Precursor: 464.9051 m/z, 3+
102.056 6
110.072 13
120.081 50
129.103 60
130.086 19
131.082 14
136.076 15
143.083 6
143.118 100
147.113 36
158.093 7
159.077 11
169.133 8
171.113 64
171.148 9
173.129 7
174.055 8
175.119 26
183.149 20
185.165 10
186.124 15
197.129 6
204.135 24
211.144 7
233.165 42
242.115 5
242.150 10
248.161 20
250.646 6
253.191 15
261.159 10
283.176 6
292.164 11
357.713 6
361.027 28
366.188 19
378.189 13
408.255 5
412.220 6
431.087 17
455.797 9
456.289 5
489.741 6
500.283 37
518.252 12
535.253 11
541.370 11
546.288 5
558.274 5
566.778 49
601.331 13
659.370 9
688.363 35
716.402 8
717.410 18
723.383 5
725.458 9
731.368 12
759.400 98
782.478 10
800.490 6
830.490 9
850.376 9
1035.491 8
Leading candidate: IFPGKEQESETK
Assignment confidence: confident
Modifications: none; Calculated monoisotopic mass: 1391.6933 Da; Mass error: +0.2 ppm; Intensity explained: 30%; Bond coverage: 6 of 11; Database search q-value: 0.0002; Source protein: Aldehyde dehydrogenase (Esi_0308_0033, D7FWM1); Position in protein: 353-364; Organism: Ectocarpus siliculosus; Neutral mass: 1391.693 Da
Explained peaks: 102.056 = Imm-E, 120.081 = Imm-F, 129.103 = y1-H2O+, 130.086 = y1-NH3+, 147.113 = y1+, 233.165 = a2+, 248.161 = y2+, 261.159 = b2+, 283.176 = int. PGK, 378.189 = y10+++, 412.220 = int. PGKE, 489.741 = y8++, 518.252 = y9++, 566.778 = y10++, 850.376 = y7+, 1035.491 = y9+

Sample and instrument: organism=Ectocarpus siliculosus. Recorded for this sample: strain: Ec32; material: histones from isolated nuclei; extract: acid-extracted histones, SDS-PAGE gel band, protease digest. Cleavage enzyme: trypsin. MS/MS on Q Exactive HF-X, fragmentation by HCD.